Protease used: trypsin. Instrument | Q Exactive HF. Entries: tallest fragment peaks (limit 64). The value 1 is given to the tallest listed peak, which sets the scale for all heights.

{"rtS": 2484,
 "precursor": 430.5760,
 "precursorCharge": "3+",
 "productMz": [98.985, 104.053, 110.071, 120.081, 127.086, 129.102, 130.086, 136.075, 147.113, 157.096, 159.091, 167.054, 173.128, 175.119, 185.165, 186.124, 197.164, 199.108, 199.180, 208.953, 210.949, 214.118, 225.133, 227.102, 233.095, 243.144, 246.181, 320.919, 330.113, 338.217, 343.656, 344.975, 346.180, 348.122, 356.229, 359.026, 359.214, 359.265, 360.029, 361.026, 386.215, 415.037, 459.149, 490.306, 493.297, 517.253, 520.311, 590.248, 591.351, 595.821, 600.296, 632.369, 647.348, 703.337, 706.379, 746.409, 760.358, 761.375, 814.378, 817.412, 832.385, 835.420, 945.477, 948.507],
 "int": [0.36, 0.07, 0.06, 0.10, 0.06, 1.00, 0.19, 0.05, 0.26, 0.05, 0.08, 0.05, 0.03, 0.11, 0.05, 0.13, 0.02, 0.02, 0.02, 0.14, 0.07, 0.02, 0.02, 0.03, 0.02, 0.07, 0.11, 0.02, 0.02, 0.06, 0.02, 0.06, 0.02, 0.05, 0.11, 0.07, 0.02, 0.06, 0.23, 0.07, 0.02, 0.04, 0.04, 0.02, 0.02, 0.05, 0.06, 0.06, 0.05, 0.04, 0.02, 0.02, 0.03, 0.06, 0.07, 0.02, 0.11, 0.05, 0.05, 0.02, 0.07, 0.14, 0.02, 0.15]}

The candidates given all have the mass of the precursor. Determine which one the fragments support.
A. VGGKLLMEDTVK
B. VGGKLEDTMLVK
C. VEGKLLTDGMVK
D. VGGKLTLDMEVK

B; VGGKLEDTMLVK.

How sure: near certain, 99%
What each peak is:
y1: 147.113
y2: 246.181
y3: 359.265
y4: 490.306
y5: 591.351
y6: 706.379
y7: 835.420
y8: 948.507
y11++: 595.821
b2: 157.096
b3: 214.118
y1-NH3: 130.086
y7-H2O: 817.412
a2: 129.102
a3: 186.124
int TM: 233.095
int GGK: 243.144
int DTM-H2O: 330.113
int TML: 346.180
int DTM: 348.122
int GGKL: 356.229
imm M: 104.053